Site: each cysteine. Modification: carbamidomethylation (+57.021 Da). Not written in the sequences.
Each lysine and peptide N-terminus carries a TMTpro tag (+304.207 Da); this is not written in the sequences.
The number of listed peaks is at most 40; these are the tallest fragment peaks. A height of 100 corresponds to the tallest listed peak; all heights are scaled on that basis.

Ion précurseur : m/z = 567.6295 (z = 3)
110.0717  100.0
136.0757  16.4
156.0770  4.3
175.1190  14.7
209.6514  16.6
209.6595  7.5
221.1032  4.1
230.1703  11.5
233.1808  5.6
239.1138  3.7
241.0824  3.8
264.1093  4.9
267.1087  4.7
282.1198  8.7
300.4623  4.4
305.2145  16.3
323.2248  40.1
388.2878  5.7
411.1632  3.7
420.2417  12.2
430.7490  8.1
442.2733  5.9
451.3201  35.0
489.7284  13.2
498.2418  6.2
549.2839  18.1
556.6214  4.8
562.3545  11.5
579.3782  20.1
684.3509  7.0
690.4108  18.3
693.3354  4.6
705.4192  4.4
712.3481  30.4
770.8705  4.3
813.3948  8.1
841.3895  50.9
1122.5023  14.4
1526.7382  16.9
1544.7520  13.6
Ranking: {"DEYEH[Oxidation]QQK": "moderate, 70%"}
Neutral mass: 1699.867 Da
Peak assignments:
H immonium: 110.0717
Y immonium: 136.0757
int. H[Oxidation]Q: 282.1198
whole tag: 305.2145
int. EH[Oxidation]Q: 411.1632
b1: 420.2417
y4²⁺: 430.7490
y1: 451.3201
b2: 549.2839
y2-NH3: 562.3545
y2: 579.3782
a3: 684.3509
y3-NH3: 690.4108
b3: 712.3481
a4: 813.3948
b4: 841.3895
b6: 1122.5023

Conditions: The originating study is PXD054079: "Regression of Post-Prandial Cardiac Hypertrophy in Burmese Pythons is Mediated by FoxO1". The specimen is from Python bivittatus. The sample: material: heart ventricle tissue; mixed: pooled feeding timepoints (TMT multiplex). Digestion of the proteins employed trypsin. These spectra were measured on Q Exactive HF-X. Peaks come from MaxQuant's processed lists, in which most multiply charged fragments are given as 1+.